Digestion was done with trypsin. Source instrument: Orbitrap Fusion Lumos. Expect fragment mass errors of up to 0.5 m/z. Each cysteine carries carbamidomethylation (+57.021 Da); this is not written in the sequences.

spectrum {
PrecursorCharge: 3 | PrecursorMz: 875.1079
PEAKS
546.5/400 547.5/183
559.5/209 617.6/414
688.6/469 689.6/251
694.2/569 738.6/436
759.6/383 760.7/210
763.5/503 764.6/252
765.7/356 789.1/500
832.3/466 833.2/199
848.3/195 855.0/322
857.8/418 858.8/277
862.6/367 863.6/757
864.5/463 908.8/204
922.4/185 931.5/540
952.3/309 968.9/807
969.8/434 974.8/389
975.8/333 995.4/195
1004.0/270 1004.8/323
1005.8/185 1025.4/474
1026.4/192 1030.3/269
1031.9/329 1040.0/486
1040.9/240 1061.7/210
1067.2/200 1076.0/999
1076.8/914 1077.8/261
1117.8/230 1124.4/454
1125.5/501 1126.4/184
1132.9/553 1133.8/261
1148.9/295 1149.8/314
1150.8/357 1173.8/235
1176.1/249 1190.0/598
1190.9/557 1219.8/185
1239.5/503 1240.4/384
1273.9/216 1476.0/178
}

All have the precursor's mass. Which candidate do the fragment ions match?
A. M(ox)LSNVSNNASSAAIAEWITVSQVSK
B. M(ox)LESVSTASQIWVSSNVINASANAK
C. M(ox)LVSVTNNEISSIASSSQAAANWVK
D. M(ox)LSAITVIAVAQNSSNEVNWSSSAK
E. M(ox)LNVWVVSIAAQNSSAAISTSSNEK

(C)

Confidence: 0.99
Marked peaks:
546.5	y4 or b5
559.5	b10(2+)
617.6	y5
688.6	y6
689.6	y6 13C
694.2	b13-18(2+)
738.6	b14(2+)
759.6	y7
760.7	y7 13C
968.9	b19(2+)
974.8	y9
995.4	b20-18(2+)
1004.0	b20(2+)
1040.0	y20(2+) or b21(2+)
1061.7	y10
1117.8	b10
1132.9	y22(2+)
1190.0	b23(2+)
1219.8	y12
1239.5	b24(2+)
1476.0	b14